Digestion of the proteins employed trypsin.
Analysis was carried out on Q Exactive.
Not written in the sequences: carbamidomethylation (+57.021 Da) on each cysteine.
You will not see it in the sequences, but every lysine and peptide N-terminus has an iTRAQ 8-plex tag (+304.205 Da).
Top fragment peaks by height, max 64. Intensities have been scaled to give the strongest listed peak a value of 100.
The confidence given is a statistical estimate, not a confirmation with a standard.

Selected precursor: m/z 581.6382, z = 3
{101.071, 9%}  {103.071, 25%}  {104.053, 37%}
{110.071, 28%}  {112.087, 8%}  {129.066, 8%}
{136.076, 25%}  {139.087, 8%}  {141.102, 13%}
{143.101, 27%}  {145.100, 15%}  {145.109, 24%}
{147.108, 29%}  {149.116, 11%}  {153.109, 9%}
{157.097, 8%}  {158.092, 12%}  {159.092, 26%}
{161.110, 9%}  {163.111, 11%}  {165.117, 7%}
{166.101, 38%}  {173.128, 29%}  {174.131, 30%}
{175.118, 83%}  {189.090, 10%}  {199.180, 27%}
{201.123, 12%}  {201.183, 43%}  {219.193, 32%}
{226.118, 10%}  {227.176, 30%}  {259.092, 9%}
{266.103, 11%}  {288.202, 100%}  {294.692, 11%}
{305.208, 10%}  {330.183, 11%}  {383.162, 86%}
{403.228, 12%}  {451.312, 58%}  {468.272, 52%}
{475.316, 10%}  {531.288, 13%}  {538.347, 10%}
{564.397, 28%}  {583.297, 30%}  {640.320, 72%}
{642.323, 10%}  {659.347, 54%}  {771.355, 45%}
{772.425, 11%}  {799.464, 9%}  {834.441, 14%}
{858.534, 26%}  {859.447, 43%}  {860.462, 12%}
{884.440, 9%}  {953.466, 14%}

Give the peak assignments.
{"175.12": "y1", "288.20": "y2", "403.23": "y3", "531.29": "y4", "659.35": "y5", "330.18": "y5^2", "772.43": "y6", "859.45": "y7", "468.27": "b1", "583.30": "b2", "640.32": "b3", "771.36": "b4", "884.44": "b5", "158.09": "y1-NH3", "642.32": "y5-NH3", "953.47": "b6-H2O", "173.13": "int LS-CO", "201.12": "int LS", "101.07": "immonium Q", "104.05": "immonium M", "112.09": "immonium R-NH3", "136.08": "immonium Y", "305.21": "whole tag"}

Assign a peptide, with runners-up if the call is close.
YN[Deamidated]GMLSLQQDLR (99%)

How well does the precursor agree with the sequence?
-2.8 ppm, based on a calculated m/z of 581.6398.